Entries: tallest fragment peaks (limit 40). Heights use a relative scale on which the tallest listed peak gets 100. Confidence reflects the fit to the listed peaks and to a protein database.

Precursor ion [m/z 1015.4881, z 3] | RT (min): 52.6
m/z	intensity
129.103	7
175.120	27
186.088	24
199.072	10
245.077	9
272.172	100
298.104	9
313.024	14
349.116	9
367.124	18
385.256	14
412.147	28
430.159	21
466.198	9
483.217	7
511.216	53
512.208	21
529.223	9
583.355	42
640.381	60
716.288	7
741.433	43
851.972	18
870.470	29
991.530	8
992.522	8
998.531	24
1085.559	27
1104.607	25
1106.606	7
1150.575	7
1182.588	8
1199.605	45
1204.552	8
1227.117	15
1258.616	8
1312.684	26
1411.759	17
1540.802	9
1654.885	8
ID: EDANVFASAM[Oxidation]MHALEVLNSQETGPTLPR [tentative, 50%]; EDANVFASAMM[Oxidation]HALEVLNSQETGPTLPR [tentative, 45%]
From protein: Protein enabled homolog (ENAH, Q8N8S7)
Precursor neutral mass: 3043.442 Da
Interpreted peaks, taking the likeliest candidate: 175.12 is y1, 272.17 is y2, 385.26 is y3, 583.36 is y5, 640.38 is y6, 741.43 is y7, 870.47 is y8, 998.53 is y9, 1085.56 is y10, 1199.61 is y11, 1312.68 is y12, 1411.76 is y13, 1540.80 is y14, 1258.62 is y23++, 245.08 is b2, 430.16 is b4, 529.22 is b5, 1182.59 is y11-NH3, 298.10 is b3-H2O, 412.15 is b4-H2O, 511.22 is b5-H2O, 186.09 is int(AN)

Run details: Derived from Homo sapiens. The sample was digested using trypsin. The experiment used HCD for fragmentation.